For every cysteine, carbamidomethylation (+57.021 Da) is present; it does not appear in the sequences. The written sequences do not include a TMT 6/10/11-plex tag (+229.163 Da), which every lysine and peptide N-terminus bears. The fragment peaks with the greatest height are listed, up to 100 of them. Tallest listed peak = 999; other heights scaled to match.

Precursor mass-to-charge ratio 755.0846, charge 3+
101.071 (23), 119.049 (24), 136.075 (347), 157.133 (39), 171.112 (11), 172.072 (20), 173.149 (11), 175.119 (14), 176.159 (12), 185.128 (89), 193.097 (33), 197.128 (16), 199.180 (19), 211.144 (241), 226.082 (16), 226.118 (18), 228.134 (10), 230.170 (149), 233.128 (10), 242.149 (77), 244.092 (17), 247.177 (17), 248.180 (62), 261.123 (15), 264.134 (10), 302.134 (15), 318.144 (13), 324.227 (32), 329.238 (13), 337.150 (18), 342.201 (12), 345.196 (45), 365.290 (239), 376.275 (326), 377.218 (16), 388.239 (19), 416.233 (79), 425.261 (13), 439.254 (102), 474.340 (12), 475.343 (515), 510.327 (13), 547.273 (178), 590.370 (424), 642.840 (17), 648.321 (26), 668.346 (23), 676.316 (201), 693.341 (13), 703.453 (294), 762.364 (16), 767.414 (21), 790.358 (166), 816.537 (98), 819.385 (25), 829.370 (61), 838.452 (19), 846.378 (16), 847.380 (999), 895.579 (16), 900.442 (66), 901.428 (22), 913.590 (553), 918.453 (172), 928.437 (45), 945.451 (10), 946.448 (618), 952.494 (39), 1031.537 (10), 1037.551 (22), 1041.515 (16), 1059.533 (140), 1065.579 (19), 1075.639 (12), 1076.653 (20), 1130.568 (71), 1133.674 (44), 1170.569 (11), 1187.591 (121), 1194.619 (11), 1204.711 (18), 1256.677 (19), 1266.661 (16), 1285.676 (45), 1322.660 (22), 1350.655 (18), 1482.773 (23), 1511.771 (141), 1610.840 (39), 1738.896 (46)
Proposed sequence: DAMENGVLAGYPLIDVK
Probability: 99%
PTMs: only the fixed ones | Molecular formula: C96[13C]8H169N21[15N]2O30S | Mass error: -0.7 ppm | Share of listed intensity explained: 84% | Cleavages seen: 16 of 16 | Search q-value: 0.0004 | From protein: Elongation factor G (fusA, P68790) | Position in protein: 547-563 | Taxon: Staphylococcus aureus | Observed mass: 2262.232 Da | Order not fixed by the main ion series: none
Assigned peaks: imm Y 136.075 | internal LA-CO 157.133 | internal NG 172.072 | internal LA 185.128 | internal PL 211.144 | internal EN-H2O 226.082 | intact tag 230.170 | internal YP-CO 233.128 | internal LAG 242.149 | internal EN 244.092 | internal YP 261.123 | internal GYP 318.144 | internal PLI 324.227 | internal LID 342.201 | b1 345.196 | y1 376.275 | a2 388.239 | b2 416.233 | internal PLID 439.254 | y2 475.343 | b3 547.273 | y3 590.370 | a4 648.321 | b4 676.316 | y4 703.453 | a5 762.364 | b5 790.358 | y5 816.537 | a6 819.385 | b6-H2O 829.370 | b6 847.380 | y6-H2O 895.579 | y6 913.590 | a7 918.453 | b7-H2O 928.437 | b7 946.448 | a8 1031.537 | b8-H2O 1041.515 | b8 1059.533 | y7 1076.653 | b9 1130.568 | y8 1133.674 | b10-NH3 1170.569 | b10 1187.591 | y9 1204.711 | a11 1322.660 | b11 1350.655

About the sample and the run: Taxon: Staphylococcus aureus. Experimental condition: tmt mix: ticagrelor doses and temperatures (2D thermal proteome profiling). The proteins had been digested by trypsin. These spectra were measured on Q Exactive.